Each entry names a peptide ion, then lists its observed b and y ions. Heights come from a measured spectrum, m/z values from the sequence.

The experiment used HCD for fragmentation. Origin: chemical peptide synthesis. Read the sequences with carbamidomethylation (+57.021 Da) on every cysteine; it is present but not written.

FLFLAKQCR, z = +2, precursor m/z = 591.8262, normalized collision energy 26
```
#1 175.119 5 <y1+>
#2 261.160 52 <b2+>
#3 331.674 1 <y5++>
#4 335.150 7 <y2+>
#5 388.216 14 <y6++>
#6 408.228 39 <b3+>
#7 461.750 100 <y7++>
#8 463.208 23 <y3+>
#9 518.292 27 <y8++>
#10 521.312 7 <b4+>
#11 591.303 66 <y4+>
#12 662.340 70 <y5+>
#13 720.444 1 <b6+>
#14 775.424 47 <y6+>
#15 848.503 1 <b7+>
#16 922.493 63 <y7+>
#17 1008.534 1 <b8+>
```

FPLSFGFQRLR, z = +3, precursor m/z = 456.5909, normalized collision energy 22
```
#1 175.119 1 <y1+>
#2 245.128 13 <b2+>
#3 288.203 1 <y2+>
#4 358.213 3 <b3+>
#5 360.219 1 <y5++>
#6 388.730 3 <y6++>
#7 445.245 1 <b4+>
#8 462.264 8 <y7++>
#9 505.780 42 <y8++>
#10 540.785 1 <b9++>
#11 562.322 100 <y9++>
#12 592.313 1 <b5+>
#13 597.327 1 <b10++>
#14 610.849 73 <y10++>
#15 649.334 1 <b6+>
```

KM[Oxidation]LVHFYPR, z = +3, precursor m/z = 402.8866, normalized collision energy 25
```
#1 175.119 13 <y1+>
#2 195.114 2 <b3++>
#3 272.172 35 <y2+>
#4 276.138 2 <b2+>
#5 291.655 10 <y4++>
#6 313.178 28 <b5++>
#7 360.185 29 <y5++>
#8 386.712 6 <b6++>
#9 389.222 3 <b3+>
#10 409.719 8 <y6++>
#11 435.235 49 <y3+>
#12 466.261 15 <y7++>
#13 468.244 2 <b7++>
#14 488.290 17 <b4+>
#15 539.779 47 <y8++>
#16 582.303 100 <y4+>
#17 625.349 14 <b5+>
#18 719.362 13 <y5+>
#19 818.431 5 <y6+>
```

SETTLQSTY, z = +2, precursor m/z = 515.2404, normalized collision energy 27
```
#1 182.081 100 <y1+>
#2 217.082 28 <b2+>
#3 318.130 6 <b3+>
#4 370.161 11 <y3+>
#5 419.177 6 <b4+>
#6 498.219 9 <y4+>
#7 532.261 12 <b5+>
#8 660.320 5 <b6+>
#9 747.352 3 <b7+>
```

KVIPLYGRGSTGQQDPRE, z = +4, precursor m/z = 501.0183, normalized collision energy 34
```
#1 148.060 16 <y1+>
#2 201.111 4 <y3++>
#3 228.171 3 <b2+>
#4 258.624 1 <y4++>
#5 304.162 3 <y2+>
#6 322.654 1 <y5++>
#7 341.255 19 <b3+>
#8 357.731 1 <b6++>
#9 401.214 100 <y3+>
#10 438.307 9 <b4+>
#11 516.241 6 <y4+>
#12 536.319 2 <b10++>
#13 551.392 7 <b5+>
#14 554.273 1 <y15+++>
#15 586.843 4 <b11++>
#16 615.354 7 <b12++>
#17 644.300 12 <y5+>
#18 644.305 12 <y12++>
#19 679.383 5 <b13++>
#20 725.837 1 <y13++>
#21 1229.700 1 <b12+>
```

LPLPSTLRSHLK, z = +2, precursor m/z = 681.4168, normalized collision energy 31
```
#1 147.113 11 <y1+>
#2 211.144 60 <b2+>
#3 260.197 7 <y2+>
#4 324.228 15 <b3+>
#5 397.256 1 <y3+>
#6 421.281 1 <b4+>
#7 471.280 1 <y8++>
#8 484.288 2 <y4+>
#9 519.806 78 <y9++>
#10 551.822 11 <b10++>
#11 576.348 18 <y10++>
#12 608.364 9 <b11++>
#13 624.875 41 <y11++>
#14 640.389 2 <y5+>
#15 753.473 3 <y6+>
#16 854.521 3 <y7+>
#17 878.546 1 <b8+>
#18 941.553 9 <y8+>
#19 965.578 1 <b9+>
#20 1038.605 100 <y9+>
#21 1102.637 5 <b10+>
#22 1151.690 21 <y10+>
#23 1215.721 2 <b11+>
#24 1248.742 4 <y11+>
```

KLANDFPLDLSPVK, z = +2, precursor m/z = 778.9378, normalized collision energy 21
```
#1 147.113 23 <y1+>
#2 242.186 24 <b2+>
#3 313.223 11 <b3+>
#4 343.234 65 <y3+>
#5 427.266 6 <b4+>
#6 430.266 22 <y4+>
#7 542.293 56 <b5+>
#8 543.350 100 <y5+>
#9 656.351 6 <b12++>
#10 689.362 38 <b6+>
#11 705.885 7 <b13++>
#12 714.890 20 <y13++>
#13 868.514 60 <y8+>
#14 899.499 5 <b8+>
#15 1014.525 79 <b9+>
#16 1015.582 74 <y9+>
#17 1127.609 11 <b10+>
#18 1130.609 12 <y10+>
#19 1214.642 35 <b11+>
#20 1315.689 56 <y12+>
#21 1410.763 13 <b13+>
#22 1428.773 25 <y13+>
```

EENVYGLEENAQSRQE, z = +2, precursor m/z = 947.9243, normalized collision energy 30
```
#1 148.060 1 <y1+>
#2 259.092 25 <b2+>
#3 276.119 3 <y2+>
#4 373.135 74 <b3+>
#5 432.220 10 <y3+>
#6 472.204 33 <b4+>
#7 519.252 31 <y4+>
#8 545.742 1 <y9++>
#9 635.267 6 <b5+>
#10 647.311 18 <y5+>
#11 692.289 4 <b6+>
#12 712.326 5 <y12++>
#13 718.348 18 <y6+>
#14 761.860 1 <y13++>
#15 805.373 4 <b7+>
#16 832.391 27 <y7+>
#17 934.415 2 <b8+>
#18 961.433 34 <y8+>
#19 1063.458 1 <b9+>
#20 1090.476 52 <y9+>
#21 1203.560 20 <y10+>
#22 1248.538 2 <b11+>
#23 1260.582 100 <y11+>
#24 1423.645 86 <y12+>
#25 1522.713 6 <y13+>
#26 1619.730 2 <b14+>
#27 1636.756 2 <y14+>
```

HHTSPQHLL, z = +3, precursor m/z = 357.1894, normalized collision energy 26
```
#1 132.102 16 <y1+>
#2 138.066 12 <b2++>
#3 188.590 23 <b3++>
#4 232.106 17 <b4++>
#5 245.186 16 <y2+>
#6 275.125 100 <b2+>
#7 304.182 51 <y5++>
#8 344.662 5 <b6++>
#9 376.173 24 <b3+>
#10 382.245 46 <y3+>
#11 413.191 25 <b7++>
#12 463.205 20 <b4+>
#13 510.303 9 <y4+>
#14 607.356 62 <y5+>
#15 688.316 57 <b6+>
#16 694.388 5 <y6+>
```

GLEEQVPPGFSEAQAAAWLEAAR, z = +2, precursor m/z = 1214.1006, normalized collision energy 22
```
#1 175.119 2 <y1+>
#2 446.236 1 <y4+>
#3 557.257 6 <b5+>
#4 559.320 2 <y5+>
#5 656.325 46 <b6+>
#6 745.399 4 <y6+>
#7 753.378 4 <b7+>
#8 816.436 1 <y7+>
#9 886.442 100 <y17++>
#10 935.976 2 <y18++>
#11 1054.520 2 <b10+>
#12 1064.526 1 <y20++>
#13 1157.606 2 <y11+>
#14 1373.681 5 <y13+>
#15 1611.765 1 <b16+>
#16 1674.823 2 <y16+>
#17 1682.802 1 <b17+>
#18 1771.876 67 <y17+>
```

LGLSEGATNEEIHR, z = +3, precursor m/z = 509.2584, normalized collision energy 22
```
#1 171.113 17 <b2+>
#2 175.119 2 <y1+>
#3 284.197 10 <b3+>
#4 312.178 3 <y2+>
#5 342.177 1 <y5++>
#6 371.229 4 <b4+>
#7 399.199 1 <y6++>
#8 425.262 3 <y3+>
#9 449.723 4 <y7++>
#10 485.241 4 <y8++>
#11 500.271 6 <b5+>
#12 513.752 29 <y9++>
#13 554.305 4 <y4+>
#14 578.273 24 <y10++>
#15 621.789 100 <y11++>
#16 628.330 2 <b7+>
#17 678.331 46 <y12++>
#18 683.347 3 <y5+>
#19 706.842 95 <y13++>
#20 797.390 2 <y6+>
#21 898.438 2 <y7+>
#22 1026.496 2 <y9+>
```

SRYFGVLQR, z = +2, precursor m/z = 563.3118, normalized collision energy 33
```
#1 175.119 81 <y1+>
#2 244.140 22 <b2+>
#3 303.178 12 <y2+>
#4 407.204 6 <b3+>
#5 416.262 16 <y3+>
#6 515.330 7 <y4+>
#7 519.796 6 <y8++>
#8 572.352 62 <y5+>
#9 611.294 16 <b5+>
#10 710.362 65 <b6+>
#11 719.420 65 <y6+>
#12 823.446 53 <b7+>
#13 882.483 100 <y7+>
#14 951.505 35 <b8+>
```

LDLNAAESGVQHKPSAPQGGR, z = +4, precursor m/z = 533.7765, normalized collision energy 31
```
#1 175.119 8 <y1+>
#2 229.118 86 <b2+>
#3 257.640 42 <y5++>
#4 289.162 15 <y3+>
#5 342.202 8 <b3+>
#6 385.201 15 <y8++>
#7 417.220 10 <y4+>
#8 449.249 16 <y9++>
#9 456.245 10 <b4+>
#10 469.248 26 <y14+++>
#11 512.262 22 <y15+++>
#12 514.273 37 <y5+>
#13 517.778 16 <y10++>
#14 527.282 13 <b5+>
#15 535.941 40 <y16+++>
#16 559.620 52 <y17+++>
#17 581.807 10 <y11++>
#18 585.310 8 <y6+>
#19 597.635 46 <y18+++>
#20 598.320 34 <b6+>
#21 631.342 16 <y12++>
#22 635.329 32 <y19+++>
#23 659.852 33 <y13++>
#24 672.342 12 <y7+>
#25 673.672 24 <y20+++>
#26 703.368 97 <y14++>
#27 767.890 100 <y15++>
#28 769.395 91 <y8+>
#29 803.408 84 <y16++>
#30 838.927 66 <y17++>
#31 895.948 28 <y18++>
#32 897.490 8 <y9+>
```

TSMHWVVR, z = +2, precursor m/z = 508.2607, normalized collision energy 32
```
#1 175.119 35 <y1+>
#2 189.087 16 <b2+>
#3 274.187 9 <y2+>
#4 348.701 71 <y5++>
#5 373.256 28 <y3+>
#6 414.221 23 <y6++>
#7 457.186 12 <b4+>
#8 457.737 26 <y7++>
#9 559.335 100 <y4+>
#10 643.266 7 <b5+>
#11 696.394 62 <y5+>
#12 742.334 6 <b6+>
#13 827.435 23 <y6+>
#14 841.403 2 <b7+>
#15 914.466 3 <y7+>
```